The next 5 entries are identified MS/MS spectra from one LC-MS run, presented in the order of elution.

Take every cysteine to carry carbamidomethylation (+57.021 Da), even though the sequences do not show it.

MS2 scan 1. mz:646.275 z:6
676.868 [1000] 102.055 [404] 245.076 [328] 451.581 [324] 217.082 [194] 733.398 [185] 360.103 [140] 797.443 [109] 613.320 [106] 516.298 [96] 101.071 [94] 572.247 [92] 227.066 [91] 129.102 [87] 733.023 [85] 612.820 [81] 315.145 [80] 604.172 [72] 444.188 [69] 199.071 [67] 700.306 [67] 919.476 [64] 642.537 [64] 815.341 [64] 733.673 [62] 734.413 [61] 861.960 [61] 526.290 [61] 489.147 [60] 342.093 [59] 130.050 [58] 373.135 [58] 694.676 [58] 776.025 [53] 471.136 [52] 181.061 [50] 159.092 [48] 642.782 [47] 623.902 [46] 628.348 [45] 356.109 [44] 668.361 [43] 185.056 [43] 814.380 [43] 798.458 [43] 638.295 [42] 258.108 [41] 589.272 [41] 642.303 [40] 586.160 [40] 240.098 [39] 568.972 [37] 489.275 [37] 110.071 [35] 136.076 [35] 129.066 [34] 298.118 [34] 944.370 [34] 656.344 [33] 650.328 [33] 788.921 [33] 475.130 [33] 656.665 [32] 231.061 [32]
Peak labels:
mz,ion
516.298,y9^2+
628.348,y11^2+ +SH
676.868,y12^2+ +P
451.581,y12^3+
733.398,y13^2+ +I
489.275,y13^3+
797.443,y14^2+ +Q
861.960,y15^2+ +E
919.476,y16^2+ +D
613.320,y16^3+
656.344,y17^3+ +E
694.676,y18^3+ +D
733.023,y19^3+ +D
776.025,y20^3+ +E
814.380,y21^3+ +D
315.145,b2 +WQ
444.188,b3 +E
572.247,b4 +Q
700.306,b5 +Q
815.341,b6 +D
944.370,b7 +E
129.102,y1-18
668.361,y12-17^2+
788.921,y14-17^2+
298.118,b2-17
217.082,DE-28 internal
227.066,DE-18 internal
231.061,DD internal
240.098,QE-18 internal
245.076,DE internal
258.108,QE internal
342.093,DED-18 internal
360.103,DED internal
373.135,QDE internal
475.130,DEDD internal
489.147,DEDE internal
101.071,Q immonium
102.055,E immonium
110.071,H immonium
159.092,W immonium
Peptide: WQEQQDEDEDEDEDDEDEQIPSHPPRRPSHGK, 99%

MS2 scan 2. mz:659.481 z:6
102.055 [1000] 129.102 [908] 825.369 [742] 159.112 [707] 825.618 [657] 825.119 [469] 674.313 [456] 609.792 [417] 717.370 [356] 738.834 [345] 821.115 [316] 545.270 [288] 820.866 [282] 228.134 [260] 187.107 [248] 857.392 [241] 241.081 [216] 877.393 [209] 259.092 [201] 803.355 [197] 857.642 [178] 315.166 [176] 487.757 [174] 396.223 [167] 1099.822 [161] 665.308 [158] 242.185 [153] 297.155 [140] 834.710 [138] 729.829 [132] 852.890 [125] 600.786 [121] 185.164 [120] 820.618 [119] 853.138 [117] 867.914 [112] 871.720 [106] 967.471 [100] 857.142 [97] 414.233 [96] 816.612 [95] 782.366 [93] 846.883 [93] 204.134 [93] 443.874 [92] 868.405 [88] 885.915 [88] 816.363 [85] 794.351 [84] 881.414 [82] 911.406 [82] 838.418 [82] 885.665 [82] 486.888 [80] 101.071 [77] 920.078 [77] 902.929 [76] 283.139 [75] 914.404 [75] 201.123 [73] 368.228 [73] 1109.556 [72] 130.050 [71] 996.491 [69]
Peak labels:
mz,ion
204.134,y2 +GK
717.370,y6
487.757,y8^2+ +EK
545.270,y9^2+ +D
609.792,y10^2+ +E
674.313,y11^2+ +E
738.834,y12^2+ +E
803.355,y13^2+ +E
834.710,y20^3+
877.393,y21^3+ +Q
920.078,y22^3+ +Q
1099.822,y27^3+
228.134,b3 +GGL
315.166,b4 +S
414.233,b5 +V
1109.556,b20^2+
129.102,y1-18
187.107,y2-17
600.786,y10-18^2+
665.308,y11-18^2+
729.829,y12-18^2+
794.351,y13-18^2+
297.155,b4-18
396.223,b5-18
101.071,Q immonium
102.055,E immonium
Peptide: GGLSVIKPPTDEQQQRPQEEEEEEEDEKPQCKGK, 90%

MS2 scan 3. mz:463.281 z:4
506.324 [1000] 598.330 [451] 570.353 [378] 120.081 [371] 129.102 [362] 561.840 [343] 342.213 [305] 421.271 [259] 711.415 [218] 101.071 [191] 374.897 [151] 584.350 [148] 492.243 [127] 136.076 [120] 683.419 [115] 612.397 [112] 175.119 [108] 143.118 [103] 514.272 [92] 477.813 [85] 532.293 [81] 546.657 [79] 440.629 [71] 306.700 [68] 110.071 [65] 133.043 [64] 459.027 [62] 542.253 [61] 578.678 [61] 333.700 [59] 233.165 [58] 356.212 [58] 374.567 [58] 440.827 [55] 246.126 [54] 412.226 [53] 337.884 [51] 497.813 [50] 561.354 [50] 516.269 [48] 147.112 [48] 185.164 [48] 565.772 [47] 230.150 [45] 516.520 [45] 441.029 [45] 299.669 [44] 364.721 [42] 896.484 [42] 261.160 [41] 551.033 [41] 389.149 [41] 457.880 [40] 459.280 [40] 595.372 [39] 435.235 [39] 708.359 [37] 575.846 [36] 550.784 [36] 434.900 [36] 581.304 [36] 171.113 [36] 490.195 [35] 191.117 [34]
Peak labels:
mz,ion
175.119,y1 +R
612.397,y5
306.700,y5^2+
421.271,y7^2+ +TK
477.813,y8^2+ +I
506.324,y9^2+ +G
337.884,y9^3+
570.353,y10^2+ +Q
546.657,y14^3+
584.350,y15^3+ +L
598.330,b5
299.669,b5^2+
711.415,b6 +I
356.212,b6^2+
595.372,y5-17
497.813,y9-17^2+
561.354,y10-18^2+
561.840,y10-17^2+
581.304,b5-17
185.164,a2
683.419,a6
459.027,precursor-17^4+
143.118,GI-28 internal
171.113,GI internal
230.150,TK internal
101.071,Q immonium
459.280,precursor-17^4+ isotope
Peptide: VLRDNIQGITKPAIRR, 98%

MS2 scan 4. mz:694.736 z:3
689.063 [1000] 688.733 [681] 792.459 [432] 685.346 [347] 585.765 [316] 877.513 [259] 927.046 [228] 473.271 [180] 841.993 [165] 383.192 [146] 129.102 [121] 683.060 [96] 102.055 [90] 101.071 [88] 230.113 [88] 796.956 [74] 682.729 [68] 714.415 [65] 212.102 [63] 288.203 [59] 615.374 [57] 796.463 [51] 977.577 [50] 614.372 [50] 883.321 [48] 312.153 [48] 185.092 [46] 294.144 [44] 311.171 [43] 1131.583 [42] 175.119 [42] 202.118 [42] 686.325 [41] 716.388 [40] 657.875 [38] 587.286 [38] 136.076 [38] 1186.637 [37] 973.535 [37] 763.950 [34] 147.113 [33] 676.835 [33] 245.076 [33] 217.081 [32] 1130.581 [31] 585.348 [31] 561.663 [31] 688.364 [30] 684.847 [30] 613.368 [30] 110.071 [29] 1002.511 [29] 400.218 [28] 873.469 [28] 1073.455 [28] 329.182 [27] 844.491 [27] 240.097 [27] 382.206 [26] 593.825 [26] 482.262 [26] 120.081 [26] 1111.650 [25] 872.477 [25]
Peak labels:
mz,ion
147.113,y1 +K
473.271,y5
716.388,y7 +KD
844.491,y8 +K
973.535,y9 +E
1186.637,y11 +NV
593.825,y11^2+
657.875,y12^2+ +K
714.415,y13^2+ +I
763.950,y14^2+ +V
792.459,y15^2+ +G
841.993,y16^2+ +V
877.513,y17^2+ +A
585.348,y17^3+
927.046,y18^2+ +V
977.577,y19^2+ +T
230.113,b2 +QT
329.182,b3 +V
400.218,b4 +A
129.102,y1-18
212.102,b2-18
311.171,b3-18
312.153,b3-17
382.206,b4-18
383.192,b4-17
482.262,b5-17
796.463,b15-18^2+
796.956,b15-17^2+
101.071,a1
202.118,a2
688.733,precursor-18^3+
689.063,precursor-17^3+
102.055,E immonium
Peptide: QTVAVGVIKNVEKKDPTGAK, 99%

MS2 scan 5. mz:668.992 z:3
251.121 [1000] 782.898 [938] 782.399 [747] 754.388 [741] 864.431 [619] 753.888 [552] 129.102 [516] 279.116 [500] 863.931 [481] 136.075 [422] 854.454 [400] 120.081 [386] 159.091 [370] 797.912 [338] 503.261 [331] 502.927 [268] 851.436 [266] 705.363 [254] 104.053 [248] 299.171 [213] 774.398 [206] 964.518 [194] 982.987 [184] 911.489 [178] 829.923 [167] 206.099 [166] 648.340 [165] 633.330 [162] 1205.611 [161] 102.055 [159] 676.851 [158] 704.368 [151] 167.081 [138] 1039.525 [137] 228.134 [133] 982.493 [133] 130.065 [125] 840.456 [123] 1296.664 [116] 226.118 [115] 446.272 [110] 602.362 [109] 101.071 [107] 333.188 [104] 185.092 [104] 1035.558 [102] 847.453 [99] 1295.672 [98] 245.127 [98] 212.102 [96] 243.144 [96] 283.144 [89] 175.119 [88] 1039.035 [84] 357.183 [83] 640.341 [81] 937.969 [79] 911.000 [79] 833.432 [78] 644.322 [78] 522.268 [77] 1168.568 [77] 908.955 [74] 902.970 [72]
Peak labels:
mz,ion
175.119,y1 +R
333.188,y3 +AS
633.330,y6 +GKD
704.368,y7 +A
851.436,y8 +F
964.518,y9 +L
1035.558,y10 +A
1295.672,y12 +PY
648.340,y12^2+
676.851,y13^2+ +G
705.363,y14^2+ +G
753.888,y15^2+ +P
782.399,y16^2+ +G
863.931,y17^2+ +Y
279.116,b2 +MF
245.127,y2-17
833.432,y8-18
251.121,a2
212.102,GPG internal
104.053,M immonium
120.081,F immonium
136.075,Y immonium
754.388,y15^2+ isotope
782.898,y16^2+ isotope
864.431,y17^2+ isotope
1296.664,y12 isotope
Peptide: MFYGPGGPYALFAGKDASR, 99%
Likely co-fragmented peptide: LNALKPDNRIESEGGLIETWNPNNKPFQCAGVALSR, charge 6, m/z 669.01; its peaks: b2 228.134, b3 299.171, y4 446.272, y6 602.362, y11 1205.611

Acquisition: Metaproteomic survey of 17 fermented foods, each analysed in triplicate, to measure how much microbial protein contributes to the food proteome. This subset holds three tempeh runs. The sample: material: tempeh; extract: SDS lysate, S-Trap tryptic peptides. Peptides were produced with trypsin as the protease. Which instrument and fragmentation? Orbitrap Exploris 480 and HCD.